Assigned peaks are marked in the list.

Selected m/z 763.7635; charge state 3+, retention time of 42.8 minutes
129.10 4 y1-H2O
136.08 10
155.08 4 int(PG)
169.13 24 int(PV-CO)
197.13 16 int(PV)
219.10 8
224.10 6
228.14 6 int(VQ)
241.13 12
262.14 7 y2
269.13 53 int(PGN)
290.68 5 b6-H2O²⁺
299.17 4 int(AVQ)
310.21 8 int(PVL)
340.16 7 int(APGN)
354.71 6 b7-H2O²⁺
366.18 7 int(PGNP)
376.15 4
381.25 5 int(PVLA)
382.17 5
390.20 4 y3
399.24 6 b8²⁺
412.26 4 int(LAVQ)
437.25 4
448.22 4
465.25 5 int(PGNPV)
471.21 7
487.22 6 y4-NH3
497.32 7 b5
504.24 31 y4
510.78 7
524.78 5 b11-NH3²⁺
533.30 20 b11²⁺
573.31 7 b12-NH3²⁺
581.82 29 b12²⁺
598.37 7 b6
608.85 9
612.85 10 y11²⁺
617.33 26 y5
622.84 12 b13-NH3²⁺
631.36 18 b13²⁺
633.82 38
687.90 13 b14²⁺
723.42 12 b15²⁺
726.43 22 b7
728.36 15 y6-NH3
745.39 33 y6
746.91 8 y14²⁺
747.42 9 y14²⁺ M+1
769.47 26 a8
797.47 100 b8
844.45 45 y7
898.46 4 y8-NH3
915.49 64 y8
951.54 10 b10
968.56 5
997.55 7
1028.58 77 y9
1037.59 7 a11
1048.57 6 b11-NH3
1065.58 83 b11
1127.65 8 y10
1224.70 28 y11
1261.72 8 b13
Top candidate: RLGGLTQAPGNPVLAVQINQDK, probability 99%
PTMs: none; Monoisotopic mass: 2288.2601 Da; Error: +3.8 ppm; Matched intensity: 88%; Precursor neutral mass: 2288.269 Da; Order not fixed by the main ion series: R1-L5, P9-G10, D21-K22

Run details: Derived from Homo sapiens. Note that fragmentation was by HCD.